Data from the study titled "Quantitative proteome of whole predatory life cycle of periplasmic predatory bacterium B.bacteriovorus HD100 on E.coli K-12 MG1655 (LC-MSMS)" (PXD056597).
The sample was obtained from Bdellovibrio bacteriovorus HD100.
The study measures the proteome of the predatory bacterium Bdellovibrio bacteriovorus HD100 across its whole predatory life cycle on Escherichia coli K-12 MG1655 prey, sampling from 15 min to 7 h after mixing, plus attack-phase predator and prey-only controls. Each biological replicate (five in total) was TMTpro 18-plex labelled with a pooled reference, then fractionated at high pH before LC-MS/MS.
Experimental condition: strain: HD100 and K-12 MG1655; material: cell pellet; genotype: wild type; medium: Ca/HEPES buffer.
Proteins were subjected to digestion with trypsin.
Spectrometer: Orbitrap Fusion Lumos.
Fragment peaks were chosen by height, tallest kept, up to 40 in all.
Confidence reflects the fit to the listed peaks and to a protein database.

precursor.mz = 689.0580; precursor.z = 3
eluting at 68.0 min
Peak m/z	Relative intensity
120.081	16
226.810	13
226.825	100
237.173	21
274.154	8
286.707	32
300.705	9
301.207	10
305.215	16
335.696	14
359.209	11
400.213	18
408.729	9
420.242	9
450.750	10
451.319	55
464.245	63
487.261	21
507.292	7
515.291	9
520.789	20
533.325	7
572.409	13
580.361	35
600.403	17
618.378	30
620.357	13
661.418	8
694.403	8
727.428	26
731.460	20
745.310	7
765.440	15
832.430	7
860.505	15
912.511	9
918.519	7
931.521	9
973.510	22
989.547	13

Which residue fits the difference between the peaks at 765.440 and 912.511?
The two peaks differ by 147.071; this matches phenylalanine (F), residue mass 147.068.

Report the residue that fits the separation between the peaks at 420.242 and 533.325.
gap=113.083; residue=leucine or isoleucine (L/I); residue mass=113.084

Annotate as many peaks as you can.
y1 +K[TMTpro] (451.319) | y2 +E (580.361) | y3 +N (694.403) | y4 +A (765.440) | y5 +F (912.511) | b1 +[TMTpro]-D (420.242) | b2 +L (533.325) | b3^2+ +H (335.696) | b4^2+ +E (400.213) | b5^2+ +Q (464.245) | b6^2+ +L (520.789) | Imm-F (120.081) | intact tag (305.215)

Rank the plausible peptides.
[TMTpro]-DLHEQLLFANEK[TMTpro]
Match probability: 99%
Also possible: none in contention

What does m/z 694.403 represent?
Ion: y3. m/z: 694.403. Corresponds to the last 3 residues (NEK), charge 1+.